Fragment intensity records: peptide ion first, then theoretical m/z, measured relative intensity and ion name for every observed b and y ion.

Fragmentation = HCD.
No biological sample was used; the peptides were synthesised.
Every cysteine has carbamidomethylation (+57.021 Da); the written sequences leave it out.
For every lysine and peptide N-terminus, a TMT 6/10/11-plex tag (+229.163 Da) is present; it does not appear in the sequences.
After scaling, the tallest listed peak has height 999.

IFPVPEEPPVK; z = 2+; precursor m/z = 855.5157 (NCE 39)
#1 343.254 Th, 769 = b1
#2 376.276 Th, 300 = y1
#3 475.344 Th, 30 = y2
#4 490.323 Th, 629 = b2
#5 512.797 Th, 30 = y7^2
#6 572.397 Th, 210 = y3
#7 587.375 Th, 120 = b3
#8 669.450 Th, 999 = y4
#9 686.444 Th, 240 = b4
#10 798.492 Th, 60 = y5
#11 912.539 Th, 30 = b6
#12 927.535 Th, 10 = y6
#13 1024.588 Th, 270 = y7
#14 1041.582 Th, 60 = b7
#15 1123.656 Th, 20 = y8
#16 1220.709 Th, 70 = y9
#17 1367.777 Th, 30 = y10

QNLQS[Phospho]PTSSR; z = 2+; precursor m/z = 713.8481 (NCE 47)
#1 175.119 Th, 589 = y1
#2 262.151 Th, 190 = y2
#3 349.183 Th, 170 = y3
#4 358.229 Th, 729 = b1
#5 450.231 Th, 40 = y4
#6 472.272 Th, 999 = b2
#7 547.283 Th, 569 = y5
#8 585.356 Th, 470 = b3
#9 713.414 Th, 290 = b4

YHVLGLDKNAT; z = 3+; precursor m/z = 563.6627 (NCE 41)
#1 120.066 Th, 30 = y1
#2 265.650 Th, 260 = b2^2
#3 315.184 Th, 110 = b3^2
#4 371.726 Th, 30 = b4^2
#5 393.234 Th, 250 = b1
#6 400.237 Th, 60 = b5^2
#7 514.292 Th, 20 = b7^2
#8 530.292 Th, 999 = b2
#9 629.361 Th, 190 = b3
#10 662.403 Th, 80 = y4
#11 742.445 Th, 80 = b4
#12 777.430 Th, 60 = y5
#13 799.466 Th, 40 = b5
#14 890.514 Th, 10 = y6
#15 947.536 Th, 70 = y7
#16 1060.620 Th, 20 = y8

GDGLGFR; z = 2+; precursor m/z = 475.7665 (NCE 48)
#1 175.119 Th, 889 = y1
#2 287.192 Th, 110 = b1
#3 322.187 Th, 70 = y2
#4 379.209 Th, 110 = y3
#5 402.219 Th, 669 = b2
#6 459.240 Th, 999 = b3
#7 492.293 Th, 40 = y4
#8 549.314 Th, 579 = y5
#9 572.324 Th, 310 = b4
#10 629.346 Th, 300 = b5
#11 664.341 Th, 30 = y6

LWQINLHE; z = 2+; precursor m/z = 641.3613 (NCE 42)
#1 285.119 Th, 639 = y2
#2 343.254 Th, 450 = b1
#3 398.203 Th, 30 = y3
#4 512.246 Th, 10 = y4
#5 529.334 Th, 420 = b2
#6 657.392 Th, 999 = b3
#7 770.476 Th, 410 = b4
#8 884.519 Th, 659 = b5
#9 997.603 Th, 60 = b6

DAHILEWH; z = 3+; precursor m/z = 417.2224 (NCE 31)
#1 156.077 Th, 919 = y1
#2 277.150 Th, 949 = b3^2
#3 333.692 Th, 240 = b4^2
#4 342.156 Th, 480 = y2
#5 345.197 Th, 390 = b1
#6 390.234 Th, 100 = b5^2
#7 416.234 Th, 659 = b2
#8 417.716 Th, 50 = y6^2
#9 453.235 Th, 60 = y7^2
#10 454.756 Th, 230 = b6^2
#11 471.199 Th, 160 = y3
#12 553.293 Th, 999 = b3
#13 584.283 Th, 440 = y4
#14 666.377 Th, 80 = b4
#15 697.367 Th, 160 = y5